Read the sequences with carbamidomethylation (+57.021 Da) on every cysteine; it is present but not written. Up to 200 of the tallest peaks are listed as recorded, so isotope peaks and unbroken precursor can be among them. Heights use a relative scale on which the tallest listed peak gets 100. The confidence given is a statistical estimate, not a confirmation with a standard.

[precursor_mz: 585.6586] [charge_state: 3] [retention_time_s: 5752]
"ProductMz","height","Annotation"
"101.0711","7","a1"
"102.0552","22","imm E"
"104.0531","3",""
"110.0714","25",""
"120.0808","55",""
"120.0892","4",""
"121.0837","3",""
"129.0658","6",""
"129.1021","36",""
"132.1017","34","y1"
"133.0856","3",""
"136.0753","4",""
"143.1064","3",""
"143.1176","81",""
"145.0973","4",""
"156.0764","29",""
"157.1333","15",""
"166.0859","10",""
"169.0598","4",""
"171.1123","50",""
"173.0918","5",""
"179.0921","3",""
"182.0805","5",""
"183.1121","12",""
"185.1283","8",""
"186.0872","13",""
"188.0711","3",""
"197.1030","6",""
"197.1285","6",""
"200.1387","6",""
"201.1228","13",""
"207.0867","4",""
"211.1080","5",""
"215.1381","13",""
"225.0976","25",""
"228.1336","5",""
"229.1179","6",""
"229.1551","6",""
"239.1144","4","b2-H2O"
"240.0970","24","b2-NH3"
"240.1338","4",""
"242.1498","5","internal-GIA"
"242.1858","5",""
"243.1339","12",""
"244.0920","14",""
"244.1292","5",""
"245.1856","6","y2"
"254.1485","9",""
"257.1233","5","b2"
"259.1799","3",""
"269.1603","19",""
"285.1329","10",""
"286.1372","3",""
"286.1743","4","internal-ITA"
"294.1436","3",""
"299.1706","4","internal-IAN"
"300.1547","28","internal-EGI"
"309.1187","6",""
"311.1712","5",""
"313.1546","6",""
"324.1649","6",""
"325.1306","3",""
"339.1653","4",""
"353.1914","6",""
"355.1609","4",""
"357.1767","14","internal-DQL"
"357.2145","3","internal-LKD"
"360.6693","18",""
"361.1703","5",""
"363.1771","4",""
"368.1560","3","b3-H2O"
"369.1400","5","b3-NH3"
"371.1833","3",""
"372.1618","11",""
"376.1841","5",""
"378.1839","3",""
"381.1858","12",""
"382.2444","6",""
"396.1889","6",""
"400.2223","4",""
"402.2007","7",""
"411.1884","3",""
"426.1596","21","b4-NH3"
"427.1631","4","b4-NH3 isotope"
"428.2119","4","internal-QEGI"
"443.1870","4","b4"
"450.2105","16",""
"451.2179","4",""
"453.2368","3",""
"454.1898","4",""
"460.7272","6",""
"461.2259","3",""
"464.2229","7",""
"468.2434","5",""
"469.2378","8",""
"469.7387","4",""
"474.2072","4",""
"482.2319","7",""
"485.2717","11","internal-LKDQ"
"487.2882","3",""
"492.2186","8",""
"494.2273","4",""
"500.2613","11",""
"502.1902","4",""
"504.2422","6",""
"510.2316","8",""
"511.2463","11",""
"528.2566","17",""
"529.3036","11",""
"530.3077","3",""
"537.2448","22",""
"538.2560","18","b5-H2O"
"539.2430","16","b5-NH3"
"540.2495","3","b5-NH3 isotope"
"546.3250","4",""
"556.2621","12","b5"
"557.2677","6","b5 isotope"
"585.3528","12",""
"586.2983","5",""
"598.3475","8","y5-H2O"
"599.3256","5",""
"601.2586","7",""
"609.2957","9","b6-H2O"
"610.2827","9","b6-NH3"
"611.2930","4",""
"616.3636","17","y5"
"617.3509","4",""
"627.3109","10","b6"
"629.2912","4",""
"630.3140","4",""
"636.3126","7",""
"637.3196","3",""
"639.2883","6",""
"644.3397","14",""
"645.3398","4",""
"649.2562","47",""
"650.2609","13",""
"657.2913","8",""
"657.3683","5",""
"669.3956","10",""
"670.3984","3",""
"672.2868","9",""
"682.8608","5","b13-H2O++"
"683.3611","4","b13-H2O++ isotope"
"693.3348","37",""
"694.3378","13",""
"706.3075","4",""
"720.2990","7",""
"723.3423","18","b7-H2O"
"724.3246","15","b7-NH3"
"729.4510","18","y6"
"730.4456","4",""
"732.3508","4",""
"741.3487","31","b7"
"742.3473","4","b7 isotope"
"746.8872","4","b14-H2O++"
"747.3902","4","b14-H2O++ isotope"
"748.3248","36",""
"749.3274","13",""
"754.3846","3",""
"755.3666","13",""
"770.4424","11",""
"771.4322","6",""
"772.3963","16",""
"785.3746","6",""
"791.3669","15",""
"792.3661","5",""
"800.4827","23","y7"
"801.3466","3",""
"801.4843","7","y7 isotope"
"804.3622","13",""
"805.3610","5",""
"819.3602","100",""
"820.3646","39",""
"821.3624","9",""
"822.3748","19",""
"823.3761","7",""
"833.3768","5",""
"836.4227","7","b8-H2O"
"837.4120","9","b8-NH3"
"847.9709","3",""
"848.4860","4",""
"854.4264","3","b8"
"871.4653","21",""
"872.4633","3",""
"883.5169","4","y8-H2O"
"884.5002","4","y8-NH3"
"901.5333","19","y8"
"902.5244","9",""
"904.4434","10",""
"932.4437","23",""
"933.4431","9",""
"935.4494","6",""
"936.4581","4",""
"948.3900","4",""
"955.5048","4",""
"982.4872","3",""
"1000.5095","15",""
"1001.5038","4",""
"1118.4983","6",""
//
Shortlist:
1. QQEGIANITALKDQLL: 99%
PTMs: none | Theoretical neutral mass: 1753.9574 Da | Mass error: -2.0 ppm | Share of listed intensity explained: 24% | Backbone bonds with an ion: 11 of 15 | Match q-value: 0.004 | Organism: Homo sapiens | Observed mass: 1753.954 Da | Stretches of unproven order: E3-G4, K12-Q14
Probably co-isolated: FDRDDVALEGVSHFF, charge 3, m/z 585.28; its peaks: y1 166.0859, y2 313.1546, y3 450.2105, y4 537.2448, y5 636.3126, b5 649.2562, y6 693.3348, b6 748.3248, b7 819.3602, y7 822.3748, b8 932.4437

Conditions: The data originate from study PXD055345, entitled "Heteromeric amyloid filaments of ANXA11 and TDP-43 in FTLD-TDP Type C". This sample is of Homo sapiens origin. Recorded for this sample: material: prefrontal cortex, sarkosyl-insoluble filament extract; clinical group: FTLD-TDP type C; extract: sarkosyl-insoluble, chymotrypsin digest; fraction: 4. The peptides result from digestion with chymotrypsin. MS instrument: Q Exactive Plus | fragmentation: HCD.